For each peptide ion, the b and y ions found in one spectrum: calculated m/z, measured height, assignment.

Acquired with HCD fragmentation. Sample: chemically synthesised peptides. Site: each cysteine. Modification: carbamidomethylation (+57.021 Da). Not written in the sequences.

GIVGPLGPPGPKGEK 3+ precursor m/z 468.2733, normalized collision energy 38
147.113 17 y1
171.113 62 b2
270.181 7 b3
276.155 3 y2
279.666 2 y5 2+
327.203 5 b4
333.177 16 y3
356.703 13 y7 2+
405.229 49 y8 2+
424.255 3 b5
433.740 34 y9 2+
461.272 4 y4
490.282 14 y10 2+
538.809 11 y11 2+
558.325 28 y5
567.319 12 y12 2+
615.346 31 y6
712.399 100 y7
809.452 84 y8
866.473 93 y9
979.557 23 y10
1133.631 1 y12

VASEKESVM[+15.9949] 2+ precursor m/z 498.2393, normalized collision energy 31
166.053 97 y1
171.113 54 b2
258.145 6 b3
265.122 7 y2
387.187 3 b4
413.187 3 y7 2+
448.705 3 y8 2+
481.196 3 y4
609.291 16 y5
644.325 5 b6
731.357 17 b7
738.334 9 y6
825.366 100 y7
830.425 19 b8
896.403 46 y8

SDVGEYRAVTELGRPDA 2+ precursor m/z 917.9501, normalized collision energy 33
203.066 2 b2
302.135 15 y3
359.156 2 b4
488.199 2 b5
515.257 2 y5
592.823 2 y11 2+
628.341 10 y6
674.354 21 y12 2+
757.384 2 y7
767.386 21 y14 2+
807.363 3 b7
816.921 100 y15 2+
858.432 7 y8
873.426 41 b16 2+
957.500 4 y9
977.469 2 b9
1028.537 8 y10
1078.516 2 b10
1207.559 8 b11
1320.643 2 b12
1377.664 2 b13

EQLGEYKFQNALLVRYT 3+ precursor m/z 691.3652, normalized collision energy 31
120.066 45 y1
258.108 75 b2
283.129 8 y2
439.230 40 y3
538.298 67 y4
539.306 30 y9 2+
651.382 100 y5
676.888 22 y11 2+
758.420 22 y12 2+
764.466 80 y6
835.504 40 y7
851.452 65 y14 2+
907.994 40 y15 2+
949.547 30 y8
1077.605 32 y9
1224.674 30 y10

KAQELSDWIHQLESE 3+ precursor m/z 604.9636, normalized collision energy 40
110.071 71 immonium H
148.060 100 y1
200.139 7 b2
235.092 79 y2
328.198 8 b3
457.241 13 b4
570.325 8 b5
604.807 28 b10 2+
657.357 4 b6
668.836 30 b11 2+
725.378 5 b12 2+
772.384 19 b7
789.899 3 b13 2+
958.463 19 b8
1071.547 31 b9
1208.606 9 b10